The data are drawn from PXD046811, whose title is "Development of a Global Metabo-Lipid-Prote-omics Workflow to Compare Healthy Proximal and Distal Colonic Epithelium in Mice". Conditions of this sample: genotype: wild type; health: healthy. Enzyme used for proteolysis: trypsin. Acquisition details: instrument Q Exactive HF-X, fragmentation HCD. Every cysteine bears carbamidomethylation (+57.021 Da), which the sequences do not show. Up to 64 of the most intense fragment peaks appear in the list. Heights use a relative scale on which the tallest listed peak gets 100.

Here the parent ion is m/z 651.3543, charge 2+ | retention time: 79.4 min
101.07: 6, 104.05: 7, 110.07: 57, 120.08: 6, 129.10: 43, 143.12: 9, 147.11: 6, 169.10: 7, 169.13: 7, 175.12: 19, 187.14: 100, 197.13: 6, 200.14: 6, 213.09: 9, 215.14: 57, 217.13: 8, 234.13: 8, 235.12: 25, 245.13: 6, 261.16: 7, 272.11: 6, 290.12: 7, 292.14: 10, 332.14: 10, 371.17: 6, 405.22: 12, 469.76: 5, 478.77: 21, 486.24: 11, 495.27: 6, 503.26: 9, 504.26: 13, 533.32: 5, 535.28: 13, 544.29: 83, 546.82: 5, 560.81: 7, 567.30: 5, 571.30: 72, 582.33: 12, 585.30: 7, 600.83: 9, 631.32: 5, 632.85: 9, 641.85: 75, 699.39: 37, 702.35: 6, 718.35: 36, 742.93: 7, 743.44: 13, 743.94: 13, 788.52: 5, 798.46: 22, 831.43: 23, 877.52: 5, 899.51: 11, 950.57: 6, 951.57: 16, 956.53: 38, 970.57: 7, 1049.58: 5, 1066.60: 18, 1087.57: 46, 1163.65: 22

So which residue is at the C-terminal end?
It is arginine (R).

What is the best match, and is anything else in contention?
1. TIMGTVKPNANR: very strong, 99%

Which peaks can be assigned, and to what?
104.05 [immonium M]; 175.12 [y1]; 187.14 [a2]; 197.13 [b2-H2O]; 215.14 [b2]; 272.11 [int MGT-H2O]; 290.12 [int MGT]; 469.76 [y9-H2O^2]; 478.77 [y9^2]; 486.24 [b5-H2O]; 535.28 [y10-H2O^2]; 544.29 [y10^2]; 571.30 [y5]; 585.30 [b6-H2O]; 600.83 [y11^2]; 699.39 [y6]; 798.46 [y7]; 899.51 [y8]; 956.53 [y9]; 1087.57 [y10]

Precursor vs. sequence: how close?
From the calculated m/z, 651.3534, an error of +1.5 ppm follows.